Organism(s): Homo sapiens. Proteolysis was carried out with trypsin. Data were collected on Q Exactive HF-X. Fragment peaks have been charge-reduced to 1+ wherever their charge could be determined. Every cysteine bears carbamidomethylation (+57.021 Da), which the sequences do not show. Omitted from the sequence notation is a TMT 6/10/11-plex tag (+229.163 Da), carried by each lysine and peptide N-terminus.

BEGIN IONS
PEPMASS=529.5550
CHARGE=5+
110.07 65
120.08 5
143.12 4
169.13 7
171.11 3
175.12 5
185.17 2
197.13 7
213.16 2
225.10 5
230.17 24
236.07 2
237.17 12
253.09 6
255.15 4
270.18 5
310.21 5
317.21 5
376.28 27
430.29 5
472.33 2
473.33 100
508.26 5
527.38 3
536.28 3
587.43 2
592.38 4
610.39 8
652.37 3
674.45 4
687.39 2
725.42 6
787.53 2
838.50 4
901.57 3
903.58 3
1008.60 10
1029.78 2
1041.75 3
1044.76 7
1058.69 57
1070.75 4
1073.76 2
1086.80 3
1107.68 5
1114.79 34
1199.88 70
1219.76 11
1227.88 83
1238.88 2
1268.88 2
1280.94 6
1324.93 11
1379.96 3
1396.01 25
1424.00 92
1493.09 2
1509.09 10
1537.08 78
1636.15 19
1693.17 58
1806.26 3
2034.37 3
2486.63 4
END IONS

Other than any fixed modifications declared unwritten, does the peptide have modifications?
Modifications to report: none.

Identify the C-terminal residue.
Lysine, written K.

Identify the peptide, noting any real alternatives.
KLKGIPVLVGLLDHPK
Reliability: 99%
Other candidates: -

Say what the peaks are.
110.07: imm H | 143.12: int(GI-CO) | 169.13: int(PV-CO) | 171.11: int(GI) | 185.17: int(VL-CO) | 197.13: int(PV) | 213.16: int(VL) | 225.10: int(DH-CO) | 230.17: intact tag | 237.17: y2²⁺ | 253.09: int(DH) | 270.18: int(LVG) | 310.21: int(IPV) | 376.28: y1 | 473.33: y2 | 587.43: b1 | 592.38: y3-H2O | 610.39: y3 | 725.42: y4 | 838.50: y5 | 1008.60: y7 | 1029.78: a3 | 1086.80: a4 | 1107.68: y8 | 1114.79: b4 | 1199.88: a5 | 1227.88: b5 | 1324.93: b6 | 1396.01: a7 | 1424.00: b7 | 1509.09: a8 | 1537.08: b8 | 1636.15: b9 | 1693.17: b10 | 1806.26: b11 | 2034.37: b13

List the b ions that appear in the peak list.
b1, b4, b5, b6, b7, b8, b9, b10, b11 and b13.

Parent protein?
Catenin delta-1 (CTNND1, O60716), residues 406 to 421.

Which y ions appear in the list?
y1, y2, y3, y4, y5, y7 and y8.

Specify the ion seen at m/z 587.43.
m/z 587.43 is due to b1, that is, the first residue (K), charge 1+.